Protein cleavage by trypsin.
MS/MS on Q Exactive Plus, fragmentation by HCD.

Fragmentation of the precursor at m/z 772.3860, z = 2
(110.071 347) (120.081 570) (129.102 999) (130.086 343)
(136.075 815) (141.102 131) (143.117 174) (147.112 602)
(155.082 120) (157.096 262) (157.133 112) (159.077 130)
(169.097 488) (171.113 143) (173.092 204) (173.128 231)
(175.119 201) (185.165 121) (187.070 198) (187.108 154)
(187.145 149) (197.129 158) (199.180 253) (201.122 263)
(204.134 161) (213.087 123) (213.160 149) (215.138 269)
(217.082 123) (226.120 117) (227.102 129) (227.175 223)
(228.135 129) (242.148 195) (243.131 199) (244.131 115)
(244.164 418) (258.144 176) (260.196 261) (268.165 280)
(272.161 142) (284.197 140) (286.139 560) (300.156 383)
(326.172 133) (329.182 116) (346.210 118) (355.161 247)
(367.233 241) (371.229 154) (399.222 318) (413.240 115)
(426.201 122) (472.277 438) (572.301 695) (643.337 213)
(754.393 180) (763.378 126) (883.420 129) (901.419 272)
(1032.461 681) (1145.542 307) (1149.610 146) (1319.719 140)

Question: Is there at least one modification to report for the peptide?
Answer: No reportable modification.

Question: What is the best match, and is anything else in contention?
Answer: VGELIMEEGNPDLK (prob. 99%)

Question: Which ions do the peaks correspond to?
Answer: 147.112: y1 | 260.196: y2 | 472.277: y4 | 1032.461: y9 | 1145.542: y10 | 157.096: b2 | 286.139: b3 | 399.222: b4 | 643.337: b6 | 901.419: b8 | 130.086: y1-NH3 | 883.420: b8-H2O | 129.102: a2 | 258.144: a3 | 371.229: a4 | 763.378: precursor-H2O++ | 300.156: GEL internal | 326.172: PDL internal | 413.240: GELI internal